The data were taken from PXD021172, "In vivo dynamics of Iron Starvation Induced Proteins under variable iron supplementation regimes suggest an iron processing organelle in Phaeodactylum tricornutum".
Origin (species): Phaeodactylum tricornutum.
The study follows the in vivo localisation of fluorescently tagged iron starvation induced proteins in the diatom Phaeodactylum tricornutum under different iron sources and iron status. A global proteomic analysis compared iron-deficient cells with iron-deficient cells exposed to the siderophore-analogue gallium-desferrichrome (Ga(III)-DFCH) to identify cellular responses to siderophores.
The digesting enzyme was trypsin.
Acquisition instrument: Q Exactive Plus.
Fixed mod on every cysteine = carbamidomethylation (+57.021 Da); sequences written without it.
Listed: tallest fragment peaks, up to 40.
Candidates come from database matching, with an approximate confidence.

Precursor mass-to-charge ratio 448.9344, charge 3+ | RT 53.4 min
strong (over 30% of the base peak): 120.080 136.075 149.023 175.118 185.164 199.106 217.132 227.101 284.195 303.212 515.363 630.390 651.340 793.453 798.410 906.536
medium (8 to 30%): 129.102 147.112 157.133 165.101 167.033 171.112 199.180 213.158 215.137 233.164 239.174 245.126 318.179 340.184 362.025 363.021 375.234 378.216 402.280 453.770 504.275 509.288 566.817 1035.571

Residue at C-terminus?
R = arginine.

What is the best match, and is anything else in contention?
VLPELYDLVKR
Posterior probability: 0.99
Alternative assignments: none

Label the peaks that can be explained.
a2+	185.164
y1+	175.118
y6+	793.453
y5+	630.390
y7+	906.536
Imm-Y	136.075
y4+	515.363
y2+	303.212
y9+++	378.216
y8+	1035.571
b2+	213.158
y3+	402.280
internal LPE	340.184
y8-H2O++	509.288
y7++	453.770
y9++	566.817